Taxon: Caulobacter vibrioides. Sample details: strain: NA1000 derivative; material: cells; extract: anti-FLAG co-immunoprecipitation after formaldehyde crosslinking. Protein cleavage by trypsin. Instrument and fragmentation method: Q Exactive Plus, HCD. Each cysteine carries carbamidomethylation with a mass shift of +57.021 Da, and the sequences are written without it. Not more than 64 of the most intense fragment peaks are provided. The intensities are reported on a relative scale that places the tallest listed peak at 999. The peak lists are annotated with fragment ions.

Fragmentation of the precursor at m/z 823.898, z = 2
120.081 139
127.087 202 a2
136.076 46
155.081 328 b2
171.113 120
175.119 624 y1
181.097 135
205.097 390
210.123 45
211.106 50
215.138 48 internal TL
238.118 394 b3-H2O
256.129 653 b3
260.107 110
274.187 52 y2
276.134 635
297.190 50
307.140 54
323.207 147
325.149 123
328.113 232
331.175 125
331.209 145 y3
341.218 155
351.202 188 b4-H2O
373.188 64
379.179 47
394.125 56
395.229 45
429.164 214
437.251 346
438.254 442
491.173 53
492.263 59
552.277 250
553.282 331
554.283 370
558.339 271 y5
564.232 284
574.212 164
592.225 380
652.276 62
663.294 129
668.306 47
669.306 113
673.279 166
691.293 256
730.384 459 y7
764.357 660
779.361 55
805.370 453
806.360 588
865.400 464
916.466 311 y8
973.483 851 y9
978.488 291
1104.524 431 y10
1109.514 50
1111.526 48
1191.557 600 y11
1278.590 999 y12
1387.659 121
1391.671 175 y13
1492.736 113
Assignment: GPTLSSMGWGDQVGVR
Conf.: 0.99
PTMs: none
Explained intensity: 42%
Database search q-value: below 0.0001
Protein match: Fumarylacetoacetate hydrolase family protein (xylX, A0A0H3C4T2)
Measured neutral mass: 1645.781 Da